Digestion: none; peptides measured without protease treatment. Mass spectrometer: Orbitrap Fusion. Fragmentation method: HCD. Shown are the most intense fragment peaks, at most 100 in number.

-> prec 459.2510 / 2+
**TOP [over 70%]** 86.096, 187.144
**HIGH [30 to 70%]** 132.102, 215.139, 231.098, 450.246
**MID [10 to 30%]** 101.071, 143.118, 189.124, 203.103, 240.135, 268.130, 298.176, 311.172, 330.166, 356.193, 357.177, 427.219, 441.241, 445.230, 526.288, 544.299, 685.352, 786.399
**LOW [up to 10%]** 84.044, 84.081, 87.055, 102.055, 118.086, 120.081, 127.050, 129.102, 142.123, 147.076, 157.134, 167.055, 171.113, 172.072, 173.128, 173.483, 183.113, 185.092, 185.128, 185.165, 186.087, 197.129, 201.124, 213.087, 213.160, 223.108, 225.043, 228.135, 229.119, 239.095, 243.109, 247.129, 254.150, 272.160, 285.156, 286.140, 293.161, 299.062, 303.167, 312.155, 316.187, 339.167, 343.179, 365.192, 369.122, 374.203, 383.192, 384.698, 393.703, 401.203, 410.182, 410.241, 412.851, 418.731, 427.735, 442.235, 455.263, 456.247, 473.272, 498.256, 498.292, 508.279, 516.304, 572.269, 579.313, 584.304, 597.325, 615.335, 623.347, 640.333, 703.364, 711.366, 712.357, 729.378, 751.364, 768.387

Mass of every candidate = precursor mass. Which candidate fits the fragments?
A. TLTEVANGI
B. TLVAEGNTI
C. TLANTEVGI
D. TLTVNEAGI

A

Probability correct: 0.99
Explained peaks:
m/z 187.144: a2
m/z 86.096: immonium L/I
m/z 215.139: b2
m/z 231.098: int(TE)
m/z 132.102: y1
m/z 450.246: prec-H2O(2+)
m/z 685.352: y7-H2O
m/z 189.124: y2
m/z 544.299: b5
m/z 357.177: y4-NH3
m/z 786.399: b8
m/z 356.193: y4-H2O
m/z 526.288: b5-H2O
m/z 330.166: int(TEV)
m/z 445.230: b4
m/z 298.176: b3-H2O
m/z 203.103: int(TE-CO)
m/z 427.219: b4-H2O
m/z 597.325: b6-H2O
m/z 286.140: y3-NH3
m/z 615.335: b6
m/z 87.055: immonium N
m/z 172.072: int(NG)
m/z 201.124: int(EV-CO)
m/z 171.113: y2-H2O
m/z 84.044: immonium E-H2O
m/z 703.364: y7
m/z 303.167: y3
m/z 516.304: a5
m/z 401.203: int(TEVA)
m/z 316.187: b3
m/z 213.087: int(TE-H2O)
m/z 285.156: y3-H2O
m/z 374.203: y4
m/z 197.129: b2-H2O
m/z 186.087: int(AN)
m/z 729.378: b7
m/z 243.109: int(ANG)
m/z 768.387: b8-H2O
m/z 473.272: y5
m/z 456.247: y5-NH3
m/z 102.055: immonium E
m/z 711.366: b7-H2O
m/z 312.155: int(TEV-H2O)
m/z 712.357: b7-NH3
m/z 229.119: int(EV)
m/z 584.304: y6-H2O